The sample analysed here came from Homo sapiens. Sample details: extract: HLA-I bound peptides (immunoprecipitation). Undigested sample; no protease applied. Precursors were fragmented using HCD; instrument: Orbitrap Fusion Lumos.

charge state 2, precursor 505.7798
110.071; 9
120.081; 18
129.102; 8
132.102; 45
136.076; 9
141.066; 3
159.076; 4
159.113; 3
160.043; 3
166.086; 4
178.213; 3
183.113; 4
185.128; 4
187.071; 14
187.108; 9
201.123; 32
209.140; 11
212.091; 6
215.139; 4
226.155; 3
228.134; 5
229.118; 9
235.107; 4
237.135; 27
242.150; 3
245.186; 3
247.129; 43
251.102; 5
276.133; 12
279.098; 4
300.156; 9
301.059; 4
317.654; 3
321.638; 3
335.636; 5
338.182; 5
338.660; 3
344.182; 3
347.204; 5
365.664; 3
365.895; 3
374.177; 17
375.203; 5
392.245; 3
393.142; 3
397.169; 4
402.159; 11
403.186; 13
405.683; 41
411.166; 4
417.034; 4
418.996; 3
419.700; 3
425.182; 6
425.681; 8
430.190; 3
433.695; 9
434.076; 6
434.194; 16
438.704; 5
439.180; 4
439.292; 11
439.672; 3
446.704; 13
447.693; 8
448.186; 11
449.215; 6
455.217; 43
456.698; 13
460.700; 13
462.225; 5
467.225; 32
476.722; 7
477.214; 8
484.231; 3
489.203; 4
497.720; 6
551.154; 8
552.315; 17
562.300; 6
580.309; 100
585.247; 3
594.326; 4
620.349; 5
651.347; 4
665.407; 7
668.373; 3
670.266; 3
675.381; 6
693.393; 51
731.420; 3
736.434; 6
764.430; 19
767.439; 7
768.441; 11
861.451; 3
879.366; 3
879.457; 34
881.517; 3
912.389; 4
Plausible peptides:
* HVTEILADI [0.99]
Elemental formula: C45H75N11O15; Backbone bonds with an ion: 7 of 8; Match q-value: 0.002; Protein match: Tripartite motif-containing protein 44 (TRIM44, Q96DX7); Location: 291-299
Assignments: 580.31 (b5), 693.39 (b6), 132.10 (y1), 247.13 (y2), 879.46 (b8), 467.23 (b4), 201.12 (int VT), 237.14 (b2), 764.43 (b7), 552.32 (a5), 187.07 (int AD), 209.14 (a2), 300.16 (y3-H2O), 110.07 (imm. H), 229.12 (y2-H2O), 562.30 (b5-H2O), 675.38 (b6-H2O), 736.43 (a7), 449.22 (b4-H2O), 347.20 (b6(2+)), 338.18 (b3), 183.11 (int VT-H2O), 185.13 (int LA), 159.08 (int AD-CO), 861.45 (b8-H2O), 344.18 (int TEI)